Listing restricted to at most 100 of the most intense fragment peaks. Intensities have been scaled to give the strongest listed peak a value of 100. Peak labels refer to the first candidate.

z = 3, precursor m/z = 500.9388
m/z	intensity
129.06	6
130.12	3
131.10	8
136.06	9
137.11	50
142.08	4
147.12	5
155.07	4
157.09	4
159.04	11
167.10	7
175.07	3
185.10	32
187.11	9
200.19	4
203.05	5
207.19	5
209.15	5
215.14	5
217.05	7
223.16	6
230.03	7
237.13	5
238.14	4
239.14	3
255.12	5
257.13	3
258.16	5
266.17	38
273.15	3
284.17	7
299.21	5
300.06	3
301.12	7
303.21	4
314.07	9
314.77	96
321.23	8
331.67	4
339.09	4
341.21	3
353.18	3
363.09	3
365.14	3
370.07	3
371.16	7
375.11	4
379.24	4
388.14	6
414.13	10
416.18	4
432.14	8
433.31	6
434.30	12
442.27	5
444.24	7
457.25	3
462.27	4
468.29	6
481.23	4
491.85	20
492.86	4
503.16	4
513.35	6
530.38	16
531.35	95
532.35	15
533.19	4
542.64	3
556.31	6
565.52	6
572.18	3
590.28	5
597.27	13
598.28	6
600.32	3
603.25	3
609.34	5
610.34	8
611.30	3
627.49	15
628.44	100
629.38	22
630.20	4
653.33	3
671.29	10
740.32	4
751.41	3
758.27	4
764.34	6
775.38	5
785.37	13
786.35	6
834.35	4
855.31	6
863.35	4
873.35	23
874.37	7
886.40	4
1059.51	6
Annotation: 185.10 y1 +R(+10); 321.23 y2 +K(+8); 434.30 y3 +L; 531.35 y4 +P; 628.44 y5 +P; 314.77 y5^2; 1059.51 y10; 530.38 y10^2; 609.34 y12^2 +SA; 284.17 b2 +K(+8)F; 371.16 b3 +S; 442.27 b4 +A; 556.31 b6 +GG; 671.29 b7 +D; 758.27 b8 +S; 873.35 b9 +D; 167.10 y1-H2O; 303.21 y2-H2O; 513.35 y4-H2O; 481.23 b5-H2O; 266.17 b2-H2O or y4^2; 532.35 y4+i; 629.38 y5+i; 874.37 b9+i
Rank 1: K(+8)FSAGGDSDPPLK(+8)R(+10) (confidence 99%)
Calculated mass: 1499.7943 Da
Mass error: +0.2 ppm
From protein: Zinc finger CCCH domain-containing protein 11A (ZC3H11A, O75152)
Location: 288-301
Species: Homo sapiens
Neutral mass: 1499.795 Da

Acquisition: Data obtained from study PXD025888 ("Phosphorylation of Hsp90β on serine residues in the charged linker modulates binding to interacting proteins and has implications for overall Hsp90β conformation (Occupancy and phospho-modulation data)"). The biological source of the sample is Homo sapiens. Mass spectrometer: Orbitrap Fusion. Fragment tolerance: 0.5 m/z.